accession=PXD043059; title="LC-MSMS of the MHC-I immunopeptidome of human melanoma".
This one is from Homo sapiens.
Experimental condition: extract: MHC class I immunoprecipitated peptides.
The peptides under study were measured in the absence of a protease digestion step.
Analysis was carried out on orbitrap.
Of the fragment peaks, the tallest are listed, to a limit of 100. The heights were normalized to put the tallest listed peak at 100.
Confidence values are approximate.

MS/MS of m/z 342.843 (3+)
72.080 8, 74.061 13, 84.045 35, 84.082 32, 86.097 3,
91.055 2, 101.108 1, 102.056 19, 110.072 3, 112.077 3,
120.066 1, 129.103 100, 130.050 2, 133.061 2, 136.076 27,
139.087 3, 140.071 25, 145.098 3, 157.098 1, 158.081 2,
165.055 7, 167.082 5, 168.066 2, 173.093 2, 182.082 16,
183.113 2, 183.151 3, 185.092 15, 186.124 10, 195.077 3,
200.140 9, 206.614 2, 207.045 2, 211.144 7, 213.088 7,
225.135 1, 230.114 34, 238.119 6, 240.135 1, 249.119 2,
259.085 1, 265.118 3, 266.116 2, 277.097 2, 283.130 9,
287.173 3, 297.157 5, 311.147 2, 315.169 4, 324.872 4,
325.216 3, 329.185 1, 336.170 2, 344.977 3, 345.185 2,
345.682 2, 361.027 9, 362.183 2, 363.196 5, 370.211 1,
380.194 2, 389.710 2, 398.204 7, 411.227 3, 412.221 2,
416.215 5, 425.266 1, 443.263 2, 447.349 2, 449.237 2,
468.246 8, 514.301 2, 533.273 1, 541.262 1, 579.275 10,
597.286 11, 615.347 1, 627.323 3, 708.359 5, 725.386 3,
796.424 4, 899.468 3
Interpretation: ETAKEGKTY
Est. probability: 99%
Close rivals: none close
Modified residues: none
Formula: C44H71N11O17
Calculated mass: 1025.5029 Da
Intensity explained: 43%
From protein: Zinc finger protein 362 (ZNF362, Q5T0B9)
Position in protein: 219-227
Protein's organism: Homo sapiens
Measured neutral mass: 1025.507 Da
Order taken from the database: none
Peak labels:
* 84.045 = immonium E-H2O
* 84.082 = immonium K-NH3
* 136.076 = immonium Y
* 102.056 = a1
* 182.082 = y1
* 74.061 = immonium T
* 597.286 = y5
* 579.275 = y5-H2O
* 283.130 = y2
* 468.246 = y4
* 213.088 = b2-H2O
* 363.196 = y6^2
* 416.215 = internal EGKT
* 708.359 = y6-NH3
* 297.157 = internal KEG-H2O
* 315.169 = internal KEG
* 796.424 = y7
* 265.118 = y2-H2O
* 287.173 = internal GKT
* 411.227 = y3
* 725.386 = y6
* 206.614 = b4-H2O^2
* 443.263 = internal KEGK
* 389.710 = y7-H2O^2
* 449.237 = y8^2
* 412.221 = b4-H2O
* 329.185 = internal AKE
* 541.262 = b5-H2O
* 101.108 = immonium K